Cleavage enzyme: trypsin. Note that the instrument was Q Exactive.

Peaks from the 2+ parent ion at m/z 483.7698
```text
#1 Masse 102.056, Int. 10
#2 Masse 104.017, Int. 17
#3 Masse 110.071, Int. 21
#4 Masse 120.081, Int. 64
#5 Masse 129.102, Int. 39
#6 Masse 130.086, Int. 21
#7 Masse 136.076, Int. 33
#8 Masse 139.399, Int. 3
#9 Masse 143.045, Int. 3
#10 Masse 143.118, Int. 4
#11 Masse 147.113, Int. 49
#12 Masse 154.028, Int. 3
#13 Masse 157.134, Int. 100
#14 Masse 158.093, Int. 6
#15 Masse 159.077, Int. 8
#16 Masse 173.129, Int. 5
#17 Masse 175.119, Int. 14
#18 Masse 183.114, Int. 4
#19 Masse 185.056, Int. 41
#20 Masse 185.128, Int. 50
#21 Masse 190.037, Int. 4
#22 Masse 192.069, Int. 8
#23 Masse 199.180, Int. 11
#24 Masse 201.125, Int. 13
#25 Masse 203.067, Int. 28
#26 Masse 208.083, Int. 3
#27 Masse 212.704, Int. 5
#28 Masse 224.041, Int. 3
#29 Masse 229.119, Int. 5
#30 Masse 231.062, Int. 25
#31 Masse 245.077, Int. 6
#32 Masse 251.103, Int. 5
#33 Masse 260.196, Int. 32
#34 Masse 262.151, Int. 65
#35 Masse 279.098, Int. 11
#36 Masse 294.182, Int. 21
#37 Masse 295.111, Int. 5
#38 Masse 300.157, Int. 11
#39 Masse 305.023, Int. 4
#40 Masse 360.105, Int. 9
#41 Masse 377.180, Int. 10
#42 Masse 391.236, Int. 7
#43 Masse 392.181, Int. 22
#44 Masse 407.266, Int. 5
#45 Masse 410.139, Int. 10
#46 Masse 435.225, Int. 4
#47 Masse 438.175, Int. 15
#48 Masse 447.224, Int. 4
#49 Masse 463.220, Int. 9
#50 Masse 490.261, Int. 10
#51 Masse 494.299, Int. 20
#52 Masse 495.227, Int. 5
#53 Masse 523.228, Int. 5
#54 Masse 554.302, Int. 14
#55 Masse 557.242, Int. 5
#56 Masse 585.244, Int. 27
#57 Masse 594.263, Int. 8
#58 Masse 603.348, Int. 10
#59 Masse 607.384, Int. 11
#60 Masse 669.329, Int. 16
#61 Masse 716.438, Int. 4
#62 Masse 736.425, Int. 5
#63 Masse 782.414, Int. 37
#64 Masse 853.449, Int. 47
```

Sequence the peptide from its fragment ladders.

The 2+ precursor ion, m/z 483.7698, has neutral mass 965.525 Da.

In the y series, reading runs from the C-terminus and begins at water plus a proton (19.018):
y1 147.113: +128.095 = K
y2 260.196: +113.083 = L/I
y3 391.236: +131.040 = M
y4 554.302: +163.066 = Y
y5 669.329: +115.027 = D
y6 782.414: +113.085 = L/I
y7 853.449: +71.035 = A
Beyond the last y ion, up to the whole peptide (MH+): 113.08 = L/I

This spectrum was matched to IALDYMLK, which has a computed mass of 965.526 Da. Caveat: nothing in these steps tells L from I.

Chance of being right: 0.99
Marked peaks:
129.102	y1-H2O
130.086	y1-NH3
136.076	immonium Y
147.113	y1
157.134	a2
185.128	b2
260.196	y2
300.157	internal-ALD
391.236	y3
392.181	internal-LDY
410.139	internal-DYM
463.220	internal-ALDY
554.302	y4
669.329	y5
782.414	y6
853.449	y7